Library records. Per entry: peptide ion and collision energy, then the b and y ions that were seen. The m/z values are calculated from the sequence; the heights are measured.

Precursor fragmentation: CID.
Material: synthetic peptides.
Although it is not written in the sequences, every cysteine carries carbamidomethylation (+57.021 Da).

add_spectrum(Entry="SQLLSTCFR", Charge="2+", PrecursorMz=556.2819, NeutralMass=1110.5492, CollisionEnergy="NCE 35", ms2={175.119: (2, "y1"), 216.098: (48, "b2"), 322.187: (8, "y2"), 329.182: (56, "b3"), 392.195: (1, "y6(2+)"), 442.266: (43, "b4"), 448.737: (4, "y7(2+)"), 482.218: (15, "y3"), 512.766: (2, "y8(2+)"), 529.298: (20, "b5"), 583.266: (27, "y4"), 630.346: (4, "b6"), 670.298: (100, "y5"), 783.382: (84, "y6"), 790.376: (3, "b7"), 896.466: (84, "y7"), 937.445: (4, "b8")})

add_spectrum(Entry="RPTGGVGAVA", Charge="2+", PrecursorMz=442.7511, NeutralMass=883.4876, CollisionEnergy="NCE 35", ms2={189.123: (11, "y2"), 235.130: (1, "b5(2+)"), 254.161: (2, "b2"), 260.160: (1, "y3"), 313.174: (1, "b7(2+)"), 317.182: (1, "y4"), 348.693: (18, "b8(2+)"), 355.209: (1, "b3"), 398.227: (100, "b9(2+)"), 412.230: (2, "b4"), 416.250: (1, "y5"), 469.252: (1, "b5"), 473.272: (1, "y6"), 530.293: (1, "y7"), 568.320: (4, "b6"), 625.342: (2, "b7"), 631.341: (1, "y8"), 696.379: (41, "b8"), 795.447: (3, "b9")})

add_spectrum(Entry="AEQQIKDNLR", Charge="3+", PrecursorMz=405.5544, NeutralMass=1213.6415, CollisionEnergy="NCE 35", ms2={175.119: (2, "y1"), 201.087: (21, "b2"), 259.140: (1, "y4(2+)"), 288.203: (1, "y2"), 323.188: (11, "y5(2+)"), 329.146: (3, "b3"), 349.695: (2, "b6(2+)"), 379.730: (7, "y6(2+)"), 407.209: (1, "b7(2+)"), 443.759: (8, "y7(2+)"), 457.204: (2, "b4"), 464.230: (1, "b8(2+)"), 507.788: (100, "y8(2+)"), 517.273: (7, "y4"), 520.772: (1, "b9(2+)"), 570.288: (3, "b5"), 572.309: (18, "y9(2+)"), 645.368: (1, "y5"), 698.383: (1, "b6"), 758.452: (1, "y6"), 813.410: (1, "b7"), 886.510: (1, "y7"), 927.453: (1, "b8")})

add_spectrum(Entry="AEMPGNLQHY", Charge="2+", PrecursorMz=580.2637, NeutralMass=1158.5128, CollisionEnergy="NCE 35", ms2={182.081: (1, "y1"), 201.087: (19, "b2"), 319.140: (2, "y2"), 332.127: (15, "b3"), 366.177: (1, "y6(2+)"), 414.704: (30, "y7(2+)"), 429.180: (2, "b4"), 447.199: (4, "y3"), 480.224: (83, "y8(2+)"), 486.202: (1, "b5"), 489.727: (5, "b9(2+)"), 544.745: (1, "y9(2+)"), 560.283: (4, "y4"), 600.245: (2, "b6"), 674.326: (1, "y5"), 713.329: (3, "b7"), 731.347: (3, "y6"), 828.400: (100, "y7"), 841.387: (2, "b8"), 959.440: (9, "y8"), 978.446: (1, "b9")})

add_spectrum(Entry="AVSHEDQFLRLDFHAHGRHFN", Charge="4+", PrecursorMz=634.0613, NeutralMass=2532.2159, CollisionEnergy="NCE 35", ms2={191.768: (1, "y4(3+)"), 198.106: (1, "b4(2+)"), 209.098: (1, "y3(2+)"), 210.775: (1, "y5(3+)"), 258.145: (2, "b3"), 280.129: (2, "y2"), 280.140: (2, "y7(3+)"), 287.148: (1, "y4(2+)"), 320.140: (1, "b6(2+)"), 384.170: (30, "b7(2+)"), 384.188: (30, "y6(2+)"), 395.200: (4, "b10(3+)"), 395.204: (4, "b4"), 413.192: (1, "y10(3+)"), 417.188: (4, "y3"), 419.707: (17, "y7(2+)"), 432.895: (1, "b11(3+)"), 450.887: (2, "y11(3+)"), 471.237: (3, "b12(3+)"), 488.236: (5, "y8(2+)"), 514.246: (1, "b9(2+)"), 520.260: (2, "b13(3+)"), 524.246: (8, "b5"), 561.771: (100, "y9(2+)"), 565.946: (29, "b14(3+)"), 573.289: (5, "y4"), 589.625: (43, "b15(3+)"), 589.638: (43, "y14(3+)"), 619.284: (10, "y10(2+)"), 630.311: (1, "y5"), 635.311: (1, "b16(3+)"), 639.273: (10, "b6"), 648.838: (3, "b11(2+)"), 654.319: (3, "b17(3+)"), 670.666: (32, "y16(3+)"), 675.826: (6, "y11(2+)"), 706.352: (76, "b12(2+)"), 706.352: (76, "b18(3+)"), 713.680: (77, "y17(3+)"), 752.039: (14, "b19(3+)"), 753.877: (21, "y12(2+)"), 759.367: (54, "y18(3+)"), 767.332: (36, "b7"), 767.370: (36, "y6"), 779.886: (19, "b13(2+)"), 801.061: (19, "b20(3+)"), 821.400: (23, "y20(3+)"), 838.407: (14, "y7"), 848.416: (23, "b14(2+)"), 883.934: (46, "b15(2+)"), 883.953: (46, "y14(2+)"), 914.400: (2, "b8"), 947.982: (4, "y15(2+)"), 975.466: (1, "y8"), 1005.496: (4, "y16(2+)"), 1027.484: (1, "b9"), 1070.017: (7, "y17(2+)"), 1122.534: (1, "y9"), 1127.554: (1, "b19(2+)"), 1138.547: (1, "y18(2+)"), 1183.585: (1, "b10"), 1201.089: (1, "b20(2+)"), 1237.561: (1, "y10"), 1350.645: (1, "y11"), 1411.696: (1, "b12"), 1558.765: (1, "b13")})

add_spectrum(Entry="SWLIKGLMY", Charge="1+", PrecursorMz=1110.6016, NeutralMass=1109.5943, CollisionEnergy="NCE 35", ms2={313.122: (1, "y2"), 387.203: (31, "b3"), 426.206: (1, "y3"), 483.227: (1, "y4"), 500.287: (18, "b4"), 611.322: (31, "y5"), 628.382: (6, "b5"), 685.403: (20, "b6"), 724.406: (16, "y6"), 798.487: (78, "b7"), 837.490: (9, "y7"), 929.528: (100, "b8"), 1023.570: (1, "y8")})

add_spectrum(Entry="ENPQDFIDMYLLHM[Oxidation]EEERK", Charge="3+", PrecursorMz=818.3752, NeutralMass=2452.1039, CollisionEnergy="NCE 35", ms2={244.093: (2, "b2"), 281.153: (1, "y4(2+)"), 303.214: (1, "y2"), 341.146: (13, "b3"), 419.192: (1, "y6(2+)"), 432.257: (3, "y3"), 469.204: (1, "b4"), 487.722: (4, "y7(2+)"), 544.264: (2, "y8(2+)"), 561.299: (1, "y4"), 584.231: (3, "b5"), 682.337: (3, "y10(2+)"), 690.342: (6, "y5"), 747.858: (13, "y11(2+)"), 805.371: (22, "y12(2+)"), 837.377: (2, "y6"), 844.384: (1, "b7"), 861.913: (53, "y13(2+)"), 882.392: (1, "b14(2+)"), 935.447: (54, "y14(2+)"), 946.913: (2, "b15(2+)"), 959.411: (1, "b8"), 974.436: (1, "y7"), 992.961: (51, "y15(2+)"), 1011.435: (1, "b16(2+)"), 1056.990: (14, "y16(2+)"), 1075.956: (2, "b17(2+)"), 1087.520: (2, "y8"), 1090.451: (1, "b9"), 1105.516: (100, "y17(2+)"), 1154.006: (2, "b18(2+)"), 1162.538: (2, "y18(2+)"), 1200.604: (1, "y9"), 1609.735: (1, "y12"), 1869.887: (1, "y14")})

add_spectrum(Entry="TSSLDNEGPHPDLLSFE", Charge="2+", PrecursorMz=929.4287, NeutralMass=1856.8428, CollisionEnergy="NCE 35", ms2={276.119: (1, "b3"), 295.129: (12, "y2"), 382.161: (11, "y3"), 389.203: (1, "b4"), 479.237: (1, "y8(2+)"), 495.245: (7, "y4"), 504.230: (12, "b5"), 527.764: (1, "y9(2+)"), 556.275: (1, "y10(2+)"), 568.254: (1, "b11(2+)"), 608.329: (5, "y5"), 618.273: (3, "b6"), 677.817: (3, "y12(2+)"), 682.310: (3, "b13(2+)"), 723.356: (2, "y6"), 735.331: (3, "y13(2+)"), 738.852: (11, "b14(2+)"), 747.316: (25, "b7"), 782.368: (20, "b15(2+)"), 791.873: (18, "y14(2+)"), 804.337: (2, "b8"), 820.409: (24, "y7"), 835.389: (53, "y15(2+)"), 855.902: (38, "b16(2+)"), 878.905: (5, "y16(2+)"), 901.390: (1, "b9"), 957.468: (4, "y8"), 1038.449: (23, "b10"), 1054.520: (18, "y9"), 1111.542: (100, "y10"), 1135.501: (1, "b11"), 1240.584: (18, "y11"), 1250.528: (15, "b12"), 1354.627: (41, "y12"), 1363.612: (22, "b13"), 1469.654: (31, "y13"), 1476.697: (86, "b14"), 1563.729: (28, "b15"), 1582.738: (4, "y14"), 1669.770: (2, "y15"), 1710.797: (1, "b16"), 1756.802: (1, "y16")})

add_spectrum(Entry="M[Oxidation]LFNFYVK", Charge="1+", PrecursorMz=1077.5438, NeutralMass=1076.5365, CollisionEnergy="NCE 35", ms2={408.195: (25, "b3"), 409.245: (48, "y3"), 522.238: (23, "b4"), 556.313: (50, "y4"), 669.307: (83, "b5"), 670.356: (76, "y5"), 817.424: (85, "y6"), 832.370: (71, "b6"), 930.508: (13, "y7"), 931.438: (100, "b7")})

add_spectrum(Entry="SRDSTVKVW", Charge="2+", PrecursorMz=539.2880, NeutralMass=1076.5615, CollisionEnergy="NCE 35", ms2={205.097: (16, "y1"), 223.603: (1, "b4(2+)"), 244.140: (1, "b2"), 266.168: (1, "y4(2+)"), 274.127: (1, "b5(2+)"), 304.166: (13, "y2"), 323.661: (1, "b6(2+)"), 359.167: (3, "b3"), 360.208: (1, "y6(2+)"), 387.709: (3, "b7(2+)"), 417.721: (1, "y7(2+)"), 432.261: (6, "y3"), 437.243: (100, "b8(2+)"), 446.199: (6, "b4"), 547.247: (2, "b5"), 632.377: (1, "y5"), 646.315: (24, "b6"), 719.409: (1, "y6"), 774.410: (38, "b7"), 834.436: (1, "y7"), 873.479: (24, "b8"), 990.537: (1, "y8")})